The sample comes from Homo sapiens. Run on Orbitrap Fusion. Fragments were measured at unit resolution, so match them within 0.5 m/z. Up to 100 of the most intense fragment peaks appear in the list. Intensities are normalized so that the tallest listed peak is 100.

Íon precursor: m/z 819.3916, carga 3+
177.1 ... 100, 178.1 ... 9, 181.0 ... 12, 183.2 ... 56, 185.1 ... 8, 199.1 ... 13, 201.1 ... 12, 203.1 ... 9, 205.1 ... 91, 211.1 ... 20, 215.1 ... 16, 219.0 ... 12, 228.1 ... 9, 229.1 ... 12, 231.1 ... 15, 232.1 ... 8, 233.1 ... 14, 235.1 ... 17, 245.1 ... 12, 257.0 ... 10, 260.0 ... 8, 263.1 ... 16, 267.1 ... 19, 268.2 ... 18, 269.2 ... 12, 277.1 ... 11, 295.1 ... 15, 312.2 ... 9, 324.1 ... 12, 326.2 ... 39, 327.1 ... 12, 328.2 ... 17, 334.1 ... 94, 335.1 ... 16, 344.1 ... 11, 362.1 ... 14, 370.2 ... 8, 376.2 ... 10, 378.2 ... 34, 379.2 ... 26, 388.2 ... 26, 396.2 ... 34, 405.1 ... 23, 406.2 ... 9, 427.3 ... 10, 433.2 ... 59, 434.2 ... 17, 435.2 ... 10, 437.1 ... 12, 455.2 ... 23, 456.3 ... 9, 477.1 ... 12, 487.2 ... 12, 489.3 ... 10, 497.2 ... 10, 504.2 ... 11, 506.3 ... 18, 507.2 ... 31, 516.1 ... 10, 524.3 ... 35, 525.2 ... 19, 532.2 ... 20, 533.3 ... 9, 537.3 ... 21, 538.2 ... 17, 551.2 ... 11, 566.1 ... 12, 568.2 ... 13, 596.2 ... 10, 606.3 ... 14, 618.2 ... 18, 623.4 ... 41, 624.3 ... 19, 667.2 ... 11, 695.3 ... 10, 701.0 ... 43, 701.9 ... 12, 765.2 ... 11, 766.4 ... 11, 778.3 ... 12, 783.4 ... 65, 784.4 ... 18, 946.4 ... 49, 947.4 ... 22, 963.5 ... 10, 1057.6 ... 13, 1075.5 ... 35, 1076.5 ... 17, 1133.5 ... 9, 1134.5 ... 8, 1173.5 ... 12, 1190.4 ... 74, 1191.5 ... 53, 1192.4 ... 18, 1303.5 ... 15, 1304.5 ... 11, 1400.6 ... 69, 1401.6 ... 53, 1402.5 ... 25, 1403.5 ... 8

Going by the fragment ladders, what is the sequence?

Converting the precursor at m/z 819.3916 (3+) to neutral mass gives 2455.153 Da.

y series (read from the C-terminus; start 19.018, water plus a proton):
y ion 268.2: +249.2 = a gap, not read here
y ion 396.2: +128.0 = K/Q
y ion 524.3: +128.1 = K/Q
y ion 623.4: +99.1 = V
y ion 783.4: +160.0 = C(+57.02)
y ion 946.4: +163.0 = Y
y ion 1075.5: +129.1 = E
y ion 1190.4: +114.9 = D
y ion 1303.5: +113.1 = L/I
y ion 1400.6: +97.1 = P
Subtracting the last y ion from MH+: 1055.6 = a gap, not read here

b series, read from the N-terminus, starting from a proton (1.007):
b2 205.1: +204.1 = a gap that could be F + G, or G + M(+15.99)
b3 334.1: +129.0 = E
b4 433.2: +99.1 = V
b5 532.2: +99.0 = V
b6 695.3: +163.1 = Y

Given the precursor mass, the b ion at 695.3 and the y ion at 1400.6 break bonds that are 361.3 apart: a gap, not read here

These singly charged ions give only part of the sequence: [gap 204.1]EVVY[gap 361.3]PLDEYC(cam)V(K/Q)(K/Q)[gap 249.2]. I and L are not distinguished.

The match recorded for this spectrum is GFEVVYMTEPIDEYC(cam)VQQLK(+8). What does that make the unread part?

204.1: GF, 204.090 by calculation
361.3: MTE, 361.131 by calculation
249.2: LK(+8), 249.193 by calculation
The peptide's calculated mass is 2455.153 Da.

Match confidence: near certain, 99%
Peaks accounted for: 268.2 y2, 396.2 y3, 524.3 y4, 623.4 y5, 312.2 y5^2, 783.4 y6, 946.4 y7, 1075.5 y8, 1190.4 y9, 1303.5 y10, 1400.6 y11, 701.0 y11^2, 205.1 b2, 334.1 b3, 433.2 b4, 532.2 b5, 695.3 b6, 378.2 y3-H2O, 506.3 y4-H2O, 766.4 y6-NH3, 1173.5 y9-NH3, 177.1 a2, 504.2 a5, 434.2 b4 13C, 533.3 b5 13C, 624.3 y5 13C, 784.4 y6 13C, 947.4 y7 13C, 1076.5 y8 13C, 1191.5 y9 13C, 1304.5 y10 13C, 1401.6 y11 13C